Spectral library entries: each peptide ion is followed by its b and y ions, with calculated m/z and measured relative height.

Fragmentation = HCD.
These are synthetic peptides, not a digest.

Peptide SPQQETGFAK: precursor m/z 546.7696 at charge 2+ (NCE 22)
147.113 15 y1
185.092 28 b2
218.150 16 y2
313.151 8 b3
365.218 5 y3
422.240 14 y4
441.209 14 b4
454.727 70 y8^2+
503.254 100 y9^2+
523.287 24 y5
570.252 14 b5
652.330 26 y6
671.299 4 b6
728.321 2 b7
780.389 34 y7
875.389 6 b8
908.447 27 y8
946.427 7 b9
1005.500 1 y9

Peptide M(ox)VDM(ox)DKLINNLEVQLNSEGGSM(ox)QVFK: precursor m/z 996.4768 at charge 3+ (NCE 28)
147.113 35 y1
294.181 60 y2
603.778 64 b10^2+
660.320 57 b11^2+
724.842 63 b12^2+
812.397 36 y7
865.379 40 b7
869.419 100 y8
894.947 32 b15^2+
978.463 75 b8
998.461 39 y9
1085.493 65 y10
1199.536 77 y11
1312.620 46 y12
1448.676 26 b12
1547.744 25 b13

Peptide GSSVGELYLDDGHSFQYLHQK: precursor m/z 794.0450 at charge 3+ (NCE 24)
145.061 2 b2
147.113 1 y1
232.093 5 b3
275.171 3 y2
331.161 5 b4
388.183 1 b5
412.230 3 y3
517.225 1 b6
525.314 1 y4
525.772 1 y8^2+
622.812 2 y10^2+
630.309 3 b7
680.326 4 y11^2+
688.378 2 y5
737.839 9 y12^2+
793.373 2 b8
794.381 48 y13^2+
816.436 2 y6
875.913 39 y14^2+
906.457 1 b9
932.455 29 y15^2+
963.505 1 y7
996.976 15 y16^2+
1021.484 1 b10
1025.487 100 y17^2+
1050.537 2 y8
1075.021 12 y18^2+
1118.537 6 y19^2+
1187.596 1 y9
1244.617 1 y10
1359.644 1 y11
1474.671 1 y12
1587.755 1 y13

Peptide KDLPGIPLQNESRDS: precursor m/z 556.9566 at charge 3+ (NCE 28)
106.050 2 y1
221.077 1 y2
244.129 2 b2
312.689 2 b6^2+
354.151 3 y6^2+
357.213 14 b3
361.216 17 b7^2+
377.178 1 y3
417.758 2 b8^2+
418.181 5 y7^2+
454.266 1 b4
464.210 20 y4
481.787 2 b9^2+
511.287 19 b5
523.249 75 y9^2+
538.809 1 b10^2+
579.791 1 y10^2+
593.253 12 y5
624.372 100 b6
656.828 12 y12^2+
707.295 50 y6
721.424 2 b7
724.896 1 b13^2+
834.508 16 b8
835.354 34 y7
948.438 9 y8
962.567 4 b9
1045.491 12 y9

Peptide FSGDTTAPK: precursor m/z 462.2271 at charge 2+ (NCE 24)
147.113 2 y1
235.108 36 b2
244.166 21 y2
292.129 1 b3
315.203 4 y3
388.693 3 y8^2+
407.156 4 b4
416.250 3 y4
508.204 1 b5
517.298 12 y5
609.251 1 b6
632.325 8 y6
680.289 2 b7
689.346 100 y7
776.378 92 y8

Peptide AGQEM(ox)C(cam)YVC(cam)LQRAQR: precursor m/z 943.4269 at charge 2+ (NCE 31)
175.119 100 y1
257.124 25 b3
303.178 30 y2
374.215 37 y3
386.167 24 b4
597.314 27 y9^2+
677.329 34 y10^2+
750.847 41 y11^2+
756.823 10 b12^2+
856.296 12 b7
955.365 16 b8
1353.651 12 y10
1512.639 11 b12
1711.735 22 b14

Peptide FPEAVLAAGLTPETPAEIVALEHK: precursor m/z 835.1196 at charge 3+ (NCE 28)
147.113 3 y1
245.128 6 b2
284.172 10 y2
374.171 5 b3
405.248 1 y7^2+
413.214 7 y3
445.208 9 b4
469.769 1 y8^2+
505.287 1 y9^2+
526.298 8 y4
544.277 19 b5
553.814 58 y10^2+
597.336 16 y5
604.338 24 y11^2+
657.361 16 b6
668.859 2 y12^2+
696.404 18 y6
717.385 100 y13^2+
728.398 18 b7
767.909 22 y14^2+
799.435 20 b8
809.488 12 y7
824.451 3 y15^2+
852.962 8 y16^2+
856.456 33 b9
888.481 8 y17^2+
923.999 7 y18^2+
938.531 10 y8
969.540 24 b10
980.541 6 y19^2+
1009.568 8 y9
1030.075 2 y20^2+
1065.594 1 y21^2+
1070.588 27 b11
1106.620 64 y10
1130.115 2 y22^2+
1207.668 13 y11
1296.683 3 b13
1336.711 5 y12
1397.731 6 b14
1433.763 38 y13
1534.811 3 y14

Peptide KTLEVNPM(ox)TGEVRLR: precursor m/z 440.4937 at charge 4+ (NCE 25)
175.119 2 y1
230.150 1 b2
236.642 1 b4^2+
272.190 8 y4^2+
286.176 1 b5^2+
288.203 1 y2
343.198 1 b6^2+
343.234 1 b3
358.862 100 y9^3+
365.222 3 y6^2+
391.724 1 b7^2+
396.877 2 y10^3+
415.746 17 y7^2+
472.277 12 b4
489.263 9 y8^2+
537.790 50 y9^2+
571.345 13 b5
594.811 4 y10^2+
644.346 1 y11^2+
685.388 11 b6

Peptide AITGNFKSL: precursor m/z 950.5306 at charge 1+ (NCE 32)
185.128 35 b2
219.134 5 y2
286.176 23 b3
343.198 9 b4
347.229 84 y3
457.241 51 b5
494.297 35 y4
604.309 100 b6
608.340 12 y5
665.362 22 y6
732.404 21 b7
766.409 56 y7
819.436 79 b8

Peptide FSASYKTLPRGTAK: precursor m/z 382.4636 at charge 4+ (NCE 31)
147.113 84 y1
218.150 6 y2
235.108 7 b2
315.190 25 y6^2+
371.732 15 y7^2+
376.219 10 y4
378.893 11 y10^3+
407.903 83 y11^3+
422.256 53 y8^2+
431.582 47 y12^3+
460.593 100 y13^3+
486.303 80 y9^2+
567.835 37 y10^2+
611.351 81 y11^2+
629.373 74 y6
646.870 9 y12^2+
742.457 24 y7
843.505 70 y8
971.600 9 y9

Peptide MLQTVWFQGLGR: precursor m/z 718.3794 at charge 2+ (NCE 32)
175.119 4 y1
232.140 6 y2
245.132 10 b2
345.224 1 y3
373.190 9 b3
402.246 13 y4
432.230 1 y7^2+
474.238 6 b4
530.305 11 y5
573.307 2 b5
677.373 34 y6
759.386 1 b6
863.452 100 y7
962.521 30 y8
1063.568 42 y9
1191.627 20 y10
1304.711 1 y11